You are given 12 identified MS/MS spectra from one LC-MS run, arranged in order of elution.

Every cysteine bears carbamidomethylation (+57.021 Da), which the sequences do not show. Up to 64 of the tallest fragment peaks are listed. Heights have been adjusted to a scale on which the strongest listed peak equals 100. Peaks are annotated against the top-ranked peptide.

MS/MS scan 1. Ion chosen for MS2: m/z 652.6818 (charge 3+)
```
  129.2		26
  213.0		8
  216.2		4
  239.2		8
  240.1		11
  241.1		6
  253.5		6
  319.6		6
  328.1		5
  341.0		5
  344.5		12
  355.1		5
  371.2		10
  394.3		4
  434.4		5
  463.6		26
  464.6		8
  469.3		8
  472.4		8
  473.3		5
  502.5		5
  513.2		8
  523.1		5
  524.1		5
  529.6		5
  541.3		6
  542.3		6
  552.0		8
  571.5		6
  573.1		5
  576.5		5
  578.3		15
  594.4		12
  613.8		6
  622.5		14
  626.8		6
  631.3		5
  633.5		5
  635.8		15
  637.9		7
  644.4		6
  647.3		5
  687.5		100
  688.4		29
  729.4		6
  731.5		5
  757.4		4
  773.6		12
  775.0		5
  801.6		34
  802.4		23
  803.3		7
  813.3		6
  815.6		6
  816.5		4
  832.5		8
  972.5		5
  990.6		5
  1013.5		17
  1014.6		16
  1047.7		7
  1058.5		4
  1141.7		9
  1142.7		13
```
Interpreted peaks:
  687.5 y7
  344.5 y7^2
  815.6 y8 +K
  472.4 y9^2 +Q
  1058.5 y10 +D
  578.3 y11^2 +P
  541.3 b5
  801.6 b7 +PY
  1013.5 b9 +PD
  1141.7 b10 +Q
  571.5 b10^2
  635.8 b11^2 +K
  463.6 y9-H2O^2
  239.2 b2-NH3
  688.4 y7 13C
Suggested sequence: RVPTSPYPDQKPGTSGLR, 0.99
Calculated mass: 1955.0225 Da
Precursor error: +0.6 ppm
Bond coverage: 6 of 17
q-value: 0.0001

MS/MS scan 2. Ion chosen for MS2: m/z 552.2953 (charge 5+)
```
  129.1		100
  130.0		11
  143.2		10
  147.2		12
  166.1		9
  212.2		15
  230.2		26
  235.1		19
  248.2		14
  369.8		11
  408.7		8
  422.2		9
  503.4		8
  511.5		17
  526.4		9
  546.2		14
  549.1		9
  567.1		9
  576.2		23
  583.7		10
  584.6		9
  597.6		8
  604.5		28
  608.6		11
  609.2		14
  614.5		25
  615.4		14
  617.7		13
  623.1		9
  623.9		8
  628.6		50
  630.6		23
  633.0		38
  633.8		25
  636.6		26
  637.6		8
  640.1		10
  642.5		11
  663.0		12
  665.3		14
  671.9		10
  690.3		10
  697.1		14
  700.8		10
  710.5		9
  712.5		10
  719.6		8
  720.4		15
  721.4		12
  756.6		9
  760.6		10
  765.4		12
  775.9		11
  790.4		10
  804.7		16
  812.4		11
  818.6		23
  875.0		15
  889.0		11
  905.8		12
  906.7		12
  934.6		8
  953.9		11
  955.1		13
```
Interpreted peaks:
  147.2 y1 +K
  248.2 y2 +T
  503.4 y5 +AAI
  604.5 y6 +T
  804.7 y8 +SL
  905.8 y9 +T
  671.9 y13^2
  818.6 y16^2 +GHV
  875.0 y17^2 +I
  230.2 b2 +TK
  369.8 b6^2
  129.1 y1-H2O
  212.2 b2-H2O
  720.4 b6-H2O
Suggested sequence: TKPHCNIGTIGHVDHGKTSLTAAITK, 0.99
Calculated mass: 2756.4392 Da
Precursor error: +0.3 ppm
Bond coverage: 11 of 25
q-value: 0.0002

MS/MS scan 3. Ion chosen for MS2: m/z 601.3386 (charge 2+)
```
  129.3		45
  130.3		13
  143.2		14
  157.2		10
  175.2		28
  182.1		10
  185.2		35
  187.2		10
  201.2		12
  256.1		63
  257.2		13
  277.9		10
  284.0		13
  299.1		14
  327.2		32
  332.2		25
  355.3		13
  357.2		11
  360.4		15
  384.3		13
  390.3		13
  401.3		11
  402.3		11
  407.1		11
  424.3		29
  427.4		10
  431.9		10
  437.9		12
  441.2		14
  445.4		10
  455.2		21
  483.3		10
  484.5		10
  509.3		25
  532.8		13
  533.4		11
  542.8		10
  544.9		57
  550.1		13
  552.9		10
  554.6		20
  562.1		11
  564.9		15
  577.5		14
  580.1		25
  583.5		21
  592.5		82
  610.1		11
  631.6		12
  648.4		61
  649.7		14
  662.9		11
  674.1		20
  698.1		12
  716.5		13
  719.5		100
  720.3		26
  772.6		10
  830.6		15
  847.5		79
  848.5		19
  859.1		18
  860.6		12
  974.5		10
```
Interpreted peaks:
  175.2 y1 +R
  648.4 y6
  719.5 y7 +A
  360.4 y7^2
  847.5 y8 +K
  424.3 y8^2
  544.9 y11^2 +AAV
  185.2 b2 +IA
  256.1 b3 +A
  355.3 b4 +V
  483.3 b5 +K
  554.6 b6 +A
  327.2 a4
  157.2 a2 or y1-H2O
  592.5 p-H2O^2
  720.3 y7 13C
  848.5 y8 13C
Suggested sequence: IAAVKAPGFGDR, 0.99
Calculated mass: 1200.6615 Da
Precursor error: +0.9 ppm
Bond coverage: 7 of 11
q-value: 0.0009

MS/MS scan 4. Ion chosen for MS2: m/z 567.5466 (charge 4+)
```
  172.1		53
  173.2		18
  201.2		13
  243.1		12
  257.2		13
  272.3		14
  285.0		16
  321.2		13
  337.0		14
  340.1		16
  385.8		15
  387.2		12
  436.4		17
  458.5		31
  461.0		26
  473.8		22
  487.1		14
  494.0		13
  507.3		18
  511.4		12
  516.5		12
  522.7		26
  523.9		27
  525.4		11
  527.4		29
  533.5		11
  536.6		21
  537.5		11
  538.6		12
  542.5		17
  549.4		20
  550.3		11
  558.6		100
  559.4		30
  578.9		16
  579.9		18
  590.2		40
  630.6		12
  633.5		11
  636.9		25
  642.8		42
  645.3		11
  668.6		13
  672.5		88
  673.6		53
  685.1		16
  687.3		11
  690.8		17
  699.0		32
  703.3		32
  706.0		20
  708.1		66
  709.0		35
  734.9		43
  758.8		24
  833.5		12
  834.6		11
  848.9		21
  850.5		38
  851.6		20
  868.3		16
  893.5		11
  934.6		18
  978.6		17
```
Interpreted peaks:
  487.1 y4
  833.5 y8
  642.8 y12^2
  699.0 y13^2 +L
  687.3 b8
  542.5 b12^2
  708.1 b22^3
  633.5 y18^3 or y12-H2O^2
  934.6 y9 or b20^2
Suggested sequence: SGPAGSDDIALVLHTSGTTSRPK, 0.90
Calculated mass: 2266.1553 Da
Precursor error: +0.9 ppm
Bond coverage: 7 of 22
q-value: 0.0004

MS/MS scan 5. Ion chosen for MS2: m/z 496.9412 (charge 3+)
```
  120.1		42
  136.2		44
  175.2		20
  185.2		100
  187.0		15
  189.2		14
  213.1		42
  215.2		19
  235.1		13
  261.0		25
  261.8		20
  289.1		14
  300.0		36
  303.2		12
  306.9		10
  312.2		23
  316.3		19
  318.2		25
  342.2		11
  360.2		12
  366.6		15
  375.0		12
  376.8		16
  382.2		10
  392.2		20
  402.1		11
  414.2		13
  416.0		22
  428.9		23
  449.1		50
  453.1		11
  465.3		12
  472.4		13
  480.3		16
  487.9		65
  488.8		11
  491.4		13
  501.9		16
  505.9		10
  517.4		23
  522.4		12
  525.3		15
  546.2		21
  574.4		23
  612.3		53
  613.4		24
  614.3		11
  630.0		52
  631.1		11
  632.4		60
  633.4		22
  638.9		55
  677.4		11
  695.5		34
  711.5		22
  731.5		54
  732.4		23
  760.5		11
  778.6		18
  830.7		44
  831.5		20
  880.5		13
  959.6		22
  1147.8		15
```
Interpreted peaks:
  175.2 y1 +R
  303.2 y2 +K
  517.4 y4 +TI
  632.4 y5 +D
  731.5 y6 +V
  366.6 y6^2
  830.7 y7 +V
  416.0 y7^2
  959.6 y8 +E
  480.3 y8^2
  1147.8 y10 +GM
  574.4 y10^2
  638.9 y11^2 +E
  695.5 y12^2 +I
  213.1 b2 +VI
  342.2 b3 +E
  630.0 y11-H2O^2
  185.2 a2
  633.4 y5 13C
  732.4 y6 13C
  831.5 y7 13C
Suggested sequence: VIEGMEVVDTIKR, 0.99
Calculated mass: 1487.8018 Da
Precursor error: +0.0 ppm
Bond coverage: 10 of 12
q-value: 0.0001

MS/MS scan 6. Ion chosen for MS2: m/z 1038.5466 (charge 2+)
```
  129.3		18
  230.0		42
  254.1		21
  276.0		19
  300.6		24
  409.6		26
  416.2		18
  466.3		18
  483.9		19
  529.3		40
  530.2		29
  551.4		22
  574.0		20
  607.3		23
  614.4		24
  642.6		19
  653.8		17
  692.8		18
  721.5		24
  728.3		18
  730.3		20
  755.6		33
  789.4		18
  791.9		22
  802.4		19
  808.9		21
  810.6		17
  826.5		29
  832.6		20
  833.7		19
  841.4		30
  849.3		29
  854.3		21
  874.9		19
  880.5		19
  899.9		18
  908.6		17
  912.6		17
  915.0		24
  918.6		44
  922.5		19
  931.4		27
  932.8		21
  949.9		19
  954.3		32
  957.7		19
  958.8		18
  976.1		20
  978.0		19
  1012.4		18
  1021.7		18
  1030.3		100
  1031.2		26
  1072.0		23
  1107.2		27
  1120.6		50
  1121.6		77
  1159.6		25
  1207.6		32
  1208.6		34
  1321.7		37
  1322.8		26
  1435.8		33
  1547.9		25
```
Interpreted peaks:
  1120.6 y11
  1207.6 y12 +S
  1321.7 y13 +N
  1547.9 y15 +IL
  416.2 b3 +TKW
  529.3 b4 +I
  642.6 b5 +I
  755.6 b6 +L
  1322.8 y13 13C
Suggested sequence: TKWIILNSPSNPSGAAYTR, 0.90
Calculated mass: 2075.0800 Da
Precursor error: -0.6 ppm
Bond coverage: 6 of 18
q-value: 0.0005

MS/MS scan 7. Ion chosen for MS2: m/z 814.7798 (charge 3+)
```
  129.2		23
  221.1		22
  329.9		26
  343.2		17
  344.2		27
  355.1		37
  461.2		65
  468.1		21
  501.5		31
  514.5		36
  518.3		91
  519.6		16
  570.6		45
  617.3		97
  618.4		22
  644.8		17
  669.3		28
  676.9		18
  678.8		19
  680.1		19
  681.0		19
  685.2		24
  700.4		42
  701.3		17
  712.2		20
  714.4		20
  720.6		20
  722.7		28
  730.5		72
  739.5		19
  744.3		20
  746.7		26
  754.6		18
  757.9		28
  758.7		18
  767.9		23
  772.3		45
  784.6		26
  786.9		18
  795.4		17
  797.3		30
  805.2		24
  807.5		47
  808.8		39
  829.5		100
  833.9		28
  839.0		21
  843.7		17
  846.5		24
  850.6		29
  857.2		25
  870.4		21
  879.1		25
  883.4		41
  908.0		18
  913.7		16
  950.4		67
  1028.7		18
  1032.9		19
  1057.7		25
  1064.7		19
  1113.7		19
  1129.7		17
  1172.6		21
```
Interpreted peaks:
  461.2 y4
  518.3 y5 +G
  617.3 y6 +V
  730.5 y7 +L
  829.5 y8 +V
  1057.7 y10 +EV
  1172.6 y11 +D
  786.9 y15^2
  772.3 y23^3
  870.4 b9
  1028.7 b11 +AS
  757.9 b15^2
  807.5 b16^2 +V
  857.2 b17^2 +V
  913.7 b18^2 +L
  808.8 p-H2O^3
  618.4 y6 13C
Suggested sequence: KALKDAGVSASEIDEVVLVGGQTR, 0.99
Calculated mass: 2441.3126 Da
Precursor error: +2.0 ppm
Bond coverage: 11 of 23
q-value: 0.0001

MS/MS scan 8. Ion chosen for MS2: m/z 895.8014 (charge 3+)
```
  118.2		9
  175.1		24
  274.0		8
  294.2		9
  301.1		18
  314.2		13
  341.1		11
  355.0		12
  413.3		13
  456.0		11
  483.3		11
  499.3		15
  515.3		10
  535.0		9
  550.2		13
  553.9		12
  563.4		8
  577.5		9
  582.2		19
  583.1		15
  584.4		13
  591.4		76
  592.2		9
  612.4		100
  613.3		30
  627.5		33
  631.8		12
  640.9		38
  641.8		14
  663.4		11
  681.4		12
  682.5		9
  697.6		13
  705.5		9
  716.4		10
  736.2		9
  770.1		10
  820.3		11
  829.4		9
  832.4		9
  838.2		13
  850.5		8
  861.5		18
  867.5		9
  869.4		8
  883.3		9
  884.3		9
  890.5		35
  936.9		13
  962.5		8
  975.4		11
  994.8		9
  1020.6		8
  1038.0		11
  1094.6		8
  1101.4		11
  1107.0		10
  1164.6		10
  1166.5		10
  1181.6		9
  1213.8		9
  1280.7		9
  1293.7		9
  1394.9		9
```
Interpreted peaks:
  118.2 y1 +V
  175.1 y2 +G
  1094.6 y12
  499.3 b5
  1181.6 b13
  591.4 b13^2
  1280.7 b14 +V
  640.9 b14^2
  697.6 b15^2 +I
  301.1 y4-H2O
  850.5 y10-H2O
  1213.8 y26-H2O^2
  1164.6 b13-NH3
Suggested sequence: LGATRPGDADGLGVIPTPEQGVPPAGSGV, 0.90
Calculated mass: 2684.3770 Da
Precursor error: +2.0 ppm
Bond coverage: 7 of 28
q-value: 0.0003

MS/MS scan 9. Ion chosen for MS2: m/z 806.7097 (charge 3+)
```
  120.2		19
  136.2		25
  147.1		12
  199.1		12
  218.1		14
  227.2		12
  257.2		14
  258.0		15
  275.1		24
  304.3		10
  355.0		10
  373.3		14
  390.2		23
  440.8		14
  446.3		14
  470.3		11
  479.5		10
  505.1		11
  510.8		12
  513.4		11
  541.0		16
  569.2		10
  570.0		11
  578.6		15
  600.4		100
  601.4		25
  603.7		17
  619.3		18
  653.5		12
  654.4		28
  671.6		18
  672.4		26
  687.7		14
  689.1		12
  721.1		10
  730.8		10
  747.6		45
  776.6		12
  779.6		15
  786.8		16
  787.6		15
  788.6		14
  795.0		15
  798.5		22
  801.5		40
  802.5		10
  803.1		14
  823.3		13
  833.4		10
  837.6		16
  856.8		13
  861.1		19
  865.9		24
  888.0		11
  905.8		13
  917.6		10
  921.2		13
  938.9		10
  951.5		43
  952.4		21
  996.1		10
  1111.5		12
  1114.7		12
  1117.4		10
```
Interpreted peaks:
  147.1 y1 +K
  275.1 y2 +Q
  390.2 y3 +D
  600.4 y5 +PI
  747.6 y6 +F
  951.5 y8 +GF
  1111.5 y9 +C
  373.3 b4
  654.4 b13^2
  257.2 y2-H2O
  470.3 b5-NH3
  672.4 b7-NH3
  120.2 imm F
  136.2 imm Y
  601.4 y5 13C
  952.4 y8 13C
Suggested sequence: ATISNMAPEYGATCGFFPIDQK, 0.90
Calculated mass: 2417.1032 Da
Precursor error: +1.7 ppm
Bond coverage: 8 of 21
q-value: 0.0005

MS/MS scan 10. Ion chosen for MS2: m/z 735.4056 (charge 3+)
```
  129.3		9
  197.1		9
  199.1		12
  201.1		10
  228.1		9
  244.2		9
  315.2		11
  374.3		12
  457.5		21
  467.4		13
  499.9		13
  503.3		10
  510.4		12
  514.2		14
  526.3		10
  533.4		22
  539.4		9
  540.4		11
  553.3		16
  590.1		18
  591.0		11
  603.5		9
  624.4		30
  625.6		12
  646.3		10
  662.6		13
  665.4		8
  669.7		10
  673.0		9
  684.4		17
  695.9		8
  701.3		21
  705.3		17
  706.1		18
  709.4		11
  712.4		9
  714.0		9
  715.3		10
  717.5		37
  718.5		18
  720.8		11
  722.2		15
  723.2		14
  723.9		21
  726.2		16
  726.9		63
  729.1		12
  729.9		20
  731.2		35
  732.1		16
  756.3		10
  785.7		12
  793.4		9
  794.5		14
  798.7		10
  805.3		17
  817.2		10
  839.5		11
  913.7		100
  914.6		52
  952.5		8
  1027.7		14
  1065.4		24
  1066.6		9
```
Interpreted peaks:
  503.3 y5
  717.5 y7 +TL
  913.7 y9 +PV
  457.5 y9^2
  514.2 y10^2 +I
  665.4 b5
  1065.4 b9
  590.1 b10^2 +L
  129.3 y1-H2O
  244.2 y3-NH3
  374.3 y4 or b3
  718.5 y7 13C
  914.6 y9 13C
  1066.6 b9 13C
Suggested sequence: LIM(+15.99)QYASQNLIPVTLELGGK, 0.90
Calculated mass: 2203.1922 Da
Precursor error: +1.2 ppm
Bond coverage: 6 of 19
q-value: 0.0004

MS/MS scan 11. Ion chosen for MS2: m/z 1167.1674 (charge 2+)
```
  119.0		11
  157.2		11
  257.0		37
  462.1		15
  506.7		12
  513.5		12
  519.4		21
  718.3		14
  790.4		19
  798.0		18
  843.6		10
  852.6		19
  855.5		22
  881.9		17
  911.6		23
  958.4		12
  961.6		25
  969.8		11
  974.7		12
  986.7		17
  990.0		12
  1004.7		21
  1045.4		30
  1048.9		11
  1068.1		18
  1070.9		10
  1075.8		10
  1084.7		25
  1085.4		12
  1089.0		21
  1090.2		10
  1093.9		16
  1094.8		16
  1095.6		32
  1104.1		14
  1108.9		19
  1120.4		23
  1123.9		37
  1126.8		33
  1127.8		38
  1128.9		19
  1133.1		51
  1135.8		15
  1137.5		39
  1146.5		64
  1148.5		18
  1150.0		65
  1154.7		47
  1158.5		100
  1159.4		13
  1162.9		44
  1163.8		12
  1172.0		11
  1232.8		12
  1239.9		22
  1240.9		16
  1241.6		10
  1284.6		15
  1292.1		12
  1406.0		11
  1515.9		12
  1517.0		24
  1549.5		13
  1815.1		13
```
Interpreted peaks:
  881.9 y8
  1126.8 y11 +GTS
  1239.9 y12 +L
  1515.9 y14 +YL
  843.6 y16^2 +GI
  1815.1 y17 +E
  990.0 y18^2 +Y
  257.0 b3 +ANA
  519.4 b5 +VY
  1094.8 b10
  1108.9 y11-H2O
  790.4 a8
  1158.5 p-H2O^2
  1240.9 y12 13C
Suggested sequence: ANAVYEGIYLLGTSIARPLIAK, 0.90
Calculated mass: 2332.3155 Da
Precursor error: +2.0 ppm
Bond coverage: 8 of 21
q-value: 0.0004

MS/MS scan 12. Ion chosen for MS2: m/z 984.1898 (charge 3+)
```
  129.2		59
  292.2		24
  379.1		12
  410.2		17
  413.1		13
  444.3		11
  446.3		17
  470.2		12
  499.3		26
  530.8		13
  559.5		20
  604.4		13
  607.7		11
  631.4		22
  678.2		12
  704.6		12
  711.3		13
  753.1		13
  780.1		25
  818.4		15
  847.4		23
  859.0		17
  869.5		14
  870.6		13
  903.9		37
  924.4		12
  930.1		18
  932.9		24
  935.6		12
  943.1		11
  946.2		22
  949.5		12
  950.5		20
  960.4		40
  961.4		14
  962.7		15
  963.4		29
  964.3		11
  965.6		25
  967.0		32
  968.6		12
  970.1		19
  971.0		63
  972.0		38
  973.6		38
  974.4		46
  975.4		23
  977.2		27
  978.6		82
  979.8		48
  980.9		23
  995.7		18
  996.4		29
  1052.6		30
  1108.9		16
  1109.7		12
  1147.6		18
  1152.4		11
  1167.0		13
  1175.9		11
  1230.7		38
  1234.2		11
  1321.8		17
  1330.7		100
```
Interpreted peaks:
  446.3 y4
  559.5 y5 +L
  530.8 y9^2
  1147.6 y10 +S
  753.1 y13^2 +DEL
  818.4 y14^2 +M
  903.9 y16^2 +LG
  960.4 y17^2 +I
  995.7 y18^2 +A
  1108.9 y20^2 +II
  930.1 y25^3
  292.2 b2 +YK
  379.1 b3 +S
  946.2 b17^2
  978.6 p-H2O^3
Suggested sequence: YKSLQDIIAILGMDELSEEDKLTVAR, 0.90
Calculated mass: 2949.5369 Da
Precursor error: +3.6 ppm
Bond coverage: 13 of 25
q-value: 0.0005

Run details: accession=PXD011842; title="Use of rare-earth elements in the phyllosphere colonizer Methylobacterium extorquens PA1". Derived from Methylorubrum extorquens PA1. Experimental condition: strain: PA1; material: bacterial cells; setting: in planta (Arabidopsis thaliana phyllosphere). Protein cleavage by trypsin. Instrument = Orbitrap Fusion; fragmentation = HCD. Expect fragment mass errors of up to 0.5 m/z.